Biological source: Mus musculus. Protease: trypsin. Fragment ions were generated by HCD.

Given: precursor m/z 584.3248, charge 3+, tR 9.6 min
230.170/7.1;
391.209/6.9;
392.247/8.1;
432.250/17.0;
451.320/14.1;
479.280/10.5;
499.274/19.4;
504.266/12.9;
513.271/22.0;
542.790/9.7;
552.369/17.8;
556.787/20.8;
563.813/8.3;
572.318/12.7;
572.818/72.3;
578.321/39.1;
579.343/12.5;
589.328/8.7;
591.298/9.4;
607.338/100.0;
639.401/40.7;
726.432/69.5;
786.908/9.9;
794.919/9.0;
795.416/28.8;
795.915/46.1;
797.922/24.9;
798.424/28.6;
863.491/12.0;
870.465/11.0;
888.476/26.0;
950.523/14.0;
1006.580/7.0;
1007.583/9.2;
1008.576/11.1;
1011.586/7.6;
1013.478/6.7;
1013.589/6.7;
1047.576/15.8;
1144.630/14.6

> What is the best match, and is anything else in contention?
{"(tmtpro)-SSQPPSHSSTK(tmtpro)": "99%"}

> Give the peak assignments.
451.320 y1, 552.369 y2, 639.401 y3, 726.432 y4, 863.491 y5, 432.250 y5++, 950.523 y6, 1047.576 y7, 1144.630 y8, 572.818 y8++, 392.247 b1, 479.280 b2, 607.338 b3, 888.476 b6, 513.271 b7++, 556.787 b8++, 563.813 y8-H2O++, 589.328 b3-H2O, 870.465 b6-H2O, 504.266 b7-H2O++, 591.298 b9-H2O++, 579.343 a3, 578.321 p-H2O+++